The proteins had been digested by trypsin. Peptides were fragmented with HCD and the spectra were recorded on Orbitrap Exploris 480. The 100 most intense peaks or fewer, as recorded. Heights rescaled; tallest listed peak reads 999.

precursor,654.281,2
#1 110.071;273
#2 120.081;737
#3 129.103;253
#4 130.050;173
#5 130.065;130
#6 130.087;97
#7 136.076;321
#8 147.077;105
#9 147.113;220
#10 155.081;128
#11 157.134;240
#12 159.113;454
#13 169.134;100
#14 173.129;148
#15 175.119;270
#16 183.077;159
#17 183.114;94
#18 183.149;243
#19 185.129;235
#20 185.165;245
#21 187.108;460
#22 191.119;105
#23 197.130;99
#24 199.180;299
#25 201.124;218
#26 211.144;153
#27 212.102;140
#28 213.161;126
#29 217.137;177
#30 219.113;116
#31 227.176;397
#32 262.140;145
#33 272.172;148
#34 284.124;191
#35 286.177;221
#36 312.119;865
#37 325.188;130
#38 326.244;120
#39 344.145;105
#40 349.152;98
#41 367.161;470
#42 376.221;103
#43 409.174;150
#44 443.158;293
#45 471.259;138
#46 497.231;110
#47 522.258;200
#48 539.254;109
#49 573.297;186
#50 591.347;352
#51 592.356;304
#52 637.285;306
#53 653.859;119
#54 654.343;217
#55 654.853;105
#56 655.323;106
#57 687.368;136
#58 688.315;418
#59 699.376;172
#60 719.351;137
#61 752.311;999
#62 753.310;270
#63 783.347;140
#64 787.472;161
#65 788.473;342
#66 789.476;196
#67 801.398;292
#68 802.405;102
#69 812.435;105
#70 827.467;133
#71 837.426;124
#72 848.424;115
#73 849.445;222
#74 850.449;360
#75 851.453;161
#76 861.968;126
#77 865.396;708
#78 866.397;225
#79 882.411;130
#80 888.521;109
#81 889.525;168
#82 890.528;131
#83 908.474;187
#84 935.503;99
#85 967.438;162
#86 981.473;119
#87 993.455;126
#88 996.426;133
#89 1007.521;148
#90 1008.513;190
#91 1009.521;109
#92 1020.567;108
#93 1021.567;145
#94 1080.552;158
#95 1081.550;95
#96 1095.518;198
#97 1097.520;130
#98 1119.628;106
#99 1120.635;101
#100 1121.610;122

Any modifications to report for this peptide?
Yes, record cyclisation to pyroglutamate on the N-terminus and oxidation on M9.

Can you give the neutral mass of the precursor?
Neutral mass = 2 × (m/z − 1.00728) = 1306.547 Da.

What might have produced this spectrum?
[Gln->pyro-Glu]-QAEMLDDLM[Oxidation]DK (99%)

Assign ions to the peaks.
m/z 147.113: y1 +K
m/z 262.140: y2 +D
m/z 409.174: y3 +M[Oxidation]
m/z 522.258: y4 +L
m/z 637.285: y5 +D
m/z 752.311: y6 +D
m/z 865.396: y7 +L
m/z 183.077: b2 +[Gln->pyro-Glu]-QA
m/z 312.119: b3 +E
m/z 443.158: b4 +M
m/z 129.103: y1-H2O
m/z 130.087: y1-NH3
m/z 688.315: y6-CH4SO
m/z 801.398: y7-CH4SO
m/z 155.081: a2
m/z 284.124: a3
m/z 344.145: internal LDD
m/z 753.310: y6+i
m/z 802.405: y7-CH4SO+i
m/z 866.397: y7+i

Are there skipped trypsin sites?
None were missed.

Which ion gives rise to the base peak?
m/z 752.311 is assigned as y6, that is, the last 6 residues (DDLMDK), charge 1+.

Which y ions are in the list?
y1, y2, y3, y4, y5, y6 and y7.